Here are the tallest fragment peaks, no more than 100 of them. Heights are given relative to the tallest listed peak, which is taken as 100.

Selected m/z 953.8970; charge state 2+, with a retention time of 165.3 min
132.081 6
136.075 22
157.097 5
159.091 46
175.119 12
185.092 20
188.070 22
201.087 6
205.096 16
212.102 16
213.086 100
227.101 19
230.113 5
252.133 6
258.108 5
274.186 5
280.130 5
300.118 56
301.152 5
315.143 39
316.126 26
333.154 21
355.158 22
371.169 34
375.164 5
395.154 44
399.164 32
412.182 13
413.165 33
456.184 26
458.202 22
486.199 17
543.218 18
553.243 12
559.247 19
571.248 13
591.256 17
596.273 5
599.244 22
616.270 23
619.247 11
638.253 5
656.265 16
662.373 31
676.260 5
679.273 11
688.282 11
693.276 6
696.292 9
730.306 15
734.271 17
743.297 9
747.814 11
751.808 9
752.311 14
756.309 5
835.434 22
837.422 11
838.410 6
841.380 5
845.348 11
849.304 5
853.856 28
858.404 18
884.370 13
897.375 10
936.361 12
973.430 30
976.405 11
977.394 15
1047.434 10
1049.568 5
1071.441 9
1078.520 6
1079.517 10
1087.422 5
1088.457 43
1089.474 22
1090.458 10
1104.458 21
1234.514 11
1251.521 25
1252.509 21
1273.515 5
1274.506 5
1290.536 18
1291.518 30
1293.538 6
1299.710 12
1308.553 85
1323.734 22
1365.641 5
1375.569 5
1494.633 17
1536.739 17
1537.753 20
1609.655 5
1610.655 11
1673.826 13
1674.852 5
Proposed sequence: [Acetyl]-ASPDWGYDDKNGPEQW - 0.99
Mods: acetylation on the N-terminus; Molecular formula: C85H111N21O30; Mass error: -0.6 ppm; Share of listed intensity explained: 63%; Protein: Carbonic anhydrase 1 (CA1, P00915); Position in protein: 2-17; Organism: Homo sapiens; Order not shown by the fragments: P13-E14
Interpreted peaks: 205.096 [y1]; 333.154 [y2]; 559.247 [y4]; 616.270 [y5]; 730.306 [y6]; 858.404 [y7]; 973.430 [y8]; 1088.457 [y9]; 1251.521 [y10]; 1308.553 [y11]; 1494.633 [y12]; 747.814 [y12^2]; 1609.655 [y13]; 853.856 [y14^2]; 897.375 [y15^2]; 201.087 [b2]; 413.165 [b4]; 599.244 [b5]; 656.265 [b6]; 1291.518 [b11]; 315.143 [y2-H2O]; 316.126 [y2-NH3]; 841.380 [y7-NH3]; 1071.441 [y9-NH3]; 1290.536 [y11-H2O]; 845.348 [y14-NH3^2]; 280.130 [b3-H2O]; 395.154 [b4-H2O]; 638.253 [b6-H2O]; 1273.515 [b11-H2O]; 1274.506 [b11-NH3]; 571.248 [a5]; 157.097 [int. SP-CO]; 185.092 [int. SP]; 213.086 [int. PD]; 227.101 [int. PE]; 230.113 [int. EQ-CO]; 258.108 [int. EQ]; 300.118 [int. SPD]; 355.158 [int. PEQ]; 399.164 [int. PDW]; 412.182 [int. GPEQ]; 456.184 [int. PDWG]; 486.199 [int. SPDW]; 619.247 [int. PDWGY]; 734.271 [int. PDWGYD]; 136.075 [imm(Y)]; 159.091 [imm(W)]

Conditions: Taxonomy: Homo sapiens. The sample: strain: K562; treatment: none (nuclear proteome); extract: nuclear extract, FASP digest; method: label-free, UPS2 spike-in. Fragment ions were generated by HCD.